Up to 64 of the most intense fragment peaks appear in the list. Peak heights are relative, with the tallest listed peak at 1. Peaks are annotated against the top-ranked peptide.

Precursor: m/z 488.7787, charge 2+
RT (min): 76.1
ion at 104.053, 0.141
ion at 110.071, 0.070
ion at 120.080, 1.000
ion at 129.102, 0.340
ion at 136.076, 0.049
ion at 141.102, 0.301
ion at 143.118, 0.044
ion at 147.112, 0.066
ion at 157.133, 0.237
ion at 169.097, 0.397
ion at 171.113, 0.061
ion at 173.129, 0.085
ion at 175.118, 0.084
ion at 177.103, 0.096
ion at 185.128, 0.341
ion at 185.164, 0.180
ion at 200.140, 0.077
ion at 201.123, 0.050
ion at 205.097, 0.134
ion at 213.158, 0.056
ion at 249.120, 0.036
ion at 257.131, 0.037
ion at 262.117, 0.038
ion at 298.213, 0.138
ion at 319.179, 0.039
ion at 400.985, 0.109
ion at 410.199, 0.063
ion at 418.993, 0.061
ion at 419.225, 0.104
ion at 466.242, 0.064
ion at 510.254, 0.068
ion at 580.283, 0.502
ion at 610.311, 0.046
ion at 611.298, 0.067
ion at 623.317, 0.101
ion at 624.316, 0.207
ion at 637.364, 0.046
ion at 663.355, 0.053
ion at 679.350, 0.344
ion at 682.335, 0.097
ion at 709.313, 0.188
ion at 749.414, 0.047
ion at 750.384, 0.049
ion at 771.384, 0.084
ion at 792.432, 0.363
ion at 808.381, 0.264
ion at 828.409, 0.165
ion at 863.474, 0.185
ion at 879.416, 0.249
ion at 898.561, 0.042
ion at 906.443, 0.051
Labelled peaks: y1 (175.12) | y4 (466.24) | y5 (580.28) | y6 (679.35) | y7 (792.43) | y8 (863.47) | b2 (185.13) | b3 (298.21) | a2 (157.13) | FG-CO internal (177.10) | LV-CO internal (185.16) | FG internal (205.10) | LV internal (213.16) | NF internal (262.12) | imm F (120.08)
ID: LALVNFGSR
Confidence in the match: 0.99
Elemental formula: C44H73N13O12 | Calculated mass: 975.5502 Da | Share of listed intensity explained: 49% | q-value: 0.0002 | Order not shown by the fragments: F6-S8

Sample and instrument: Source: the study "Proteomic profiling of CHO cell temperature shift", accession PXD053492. Organism(s): Cricetulus griseus. Recorded for this sample: strain: CHO-K1 (monoclonal antibody producing); material: cells; medium: SFM-II; treatment: temperature shift to 31 °C. The digest was prepared with trypsin. For these measurements the instrument was Orbitrap Eclipse and fragmentation was done by HCD.